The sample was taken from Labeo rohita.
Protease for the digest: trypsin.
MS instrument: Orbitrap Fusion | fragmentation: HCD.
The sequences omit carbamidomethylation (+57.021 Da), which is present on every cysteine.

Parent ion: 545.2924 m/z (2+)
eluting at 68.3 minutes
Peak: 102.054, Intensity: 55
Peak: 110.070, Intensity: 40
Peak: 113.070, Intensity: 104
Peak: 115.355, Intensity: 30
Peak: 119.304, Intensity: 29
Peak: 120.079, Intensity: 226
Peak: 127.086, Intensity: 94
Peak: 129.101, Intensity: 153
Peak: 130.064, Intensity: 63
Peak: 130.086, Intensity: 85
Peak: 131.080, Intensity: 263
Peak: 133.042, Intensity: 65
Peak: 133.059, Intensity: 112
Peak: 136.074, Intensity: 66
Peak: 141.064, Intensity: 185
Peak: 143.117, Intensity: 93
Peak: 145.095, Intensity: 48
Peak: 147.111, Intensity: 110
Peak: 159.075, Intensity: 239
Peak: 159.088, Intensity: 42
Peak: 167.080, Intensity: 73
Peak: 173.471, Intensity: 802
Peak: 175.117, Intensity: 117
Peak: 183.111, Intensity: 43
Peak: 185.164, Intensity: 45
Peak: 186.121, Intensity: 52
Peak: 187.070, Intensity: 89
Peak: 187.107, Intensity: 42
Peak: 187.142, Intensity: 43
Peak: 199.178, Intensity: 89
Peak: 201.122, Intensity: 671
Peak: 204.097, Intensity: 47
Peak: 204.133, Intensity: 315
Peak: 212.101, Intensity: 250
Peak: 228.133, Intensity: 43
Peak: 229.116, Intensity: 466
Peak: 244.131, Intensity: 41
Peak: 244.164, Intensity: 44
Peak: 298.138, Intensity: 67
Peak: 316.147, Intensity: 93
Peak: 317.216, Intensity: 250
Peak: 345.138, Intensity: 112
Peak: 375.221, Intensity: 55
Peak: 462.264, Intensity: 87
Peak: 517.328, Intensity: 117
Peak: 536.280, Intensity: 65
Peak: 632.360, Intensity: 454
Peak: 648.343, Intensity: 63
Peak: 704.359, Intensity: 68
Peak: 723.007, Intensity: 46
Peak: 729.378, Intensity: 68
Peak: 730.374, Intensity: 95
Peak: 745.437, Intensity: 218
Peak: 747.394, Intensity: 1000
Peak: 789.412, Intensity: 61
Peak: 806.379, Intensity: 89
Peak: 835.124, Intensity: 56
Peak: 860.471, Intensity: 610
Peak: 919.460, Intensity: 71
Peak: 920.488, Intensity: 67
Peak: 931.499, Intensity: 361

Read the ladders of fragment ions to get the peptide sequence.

Taking the precursor at m/z 545.2924 with its charge of 2+, we get a neutral mass of 1088.570 Da.

Beginning at water plus a proton (19.018), read the y ions from the C-terminus:
y1 147.111: +128.093 = K
y2 204.133: +57.022 = G
y3 317.216: +113.083 = L/I
y5 517.328: +200.112 = a gap that fits L/I + S, or T + V (order open)
y6 632.360: +115.032 = D
y7 745.437: +113.077 = L/I
y8 860.471: +115.034 = D
y9 931.499: +71.028 = A
The gap from the last y ion to the whole peptide (MH+) is 158.08, which corresponds to a gap that fits A + S, or G + T (order open)

b ladder as read from the N-terminus, with a proton (1.007) as the base:
b2 159.075: +158.068 = a gap that fits A + S, or G + T (order open)
b ion 345.138: +186.063 = a gap that fits W, or A + D, or E + G (order open)

These singly charged ions give only part of the sequence: [158.068 Da]ADLD[200.112 Da]LGK. I and L are not distinguished.

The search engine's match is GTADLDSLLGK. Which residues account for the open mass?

The gap of 158.068 is GT, calculated 158.069.
The gap of 200.112 is SL, calculated 200.116.
Calculated mass 1088.571 Da; observed 1088.570 Da.

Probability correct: 99%
Explained peaks:
129.101,y1-H2O
130.086,y1-NH3
131.080,a2
141.064,b2-H2O
147.111,y1
159.075,b2
186.121,y2-H2O
187.107,y2-NH3
204.133,y2
212.101,b3-H2O
298.138,LDS-H2O internal
316.147,LDS internal
317.216,y3
345.138,b4
517.328,y5
536.280,parent-H2O++
632.360,y6
745.437,y7
860.471,y8
931.499,y9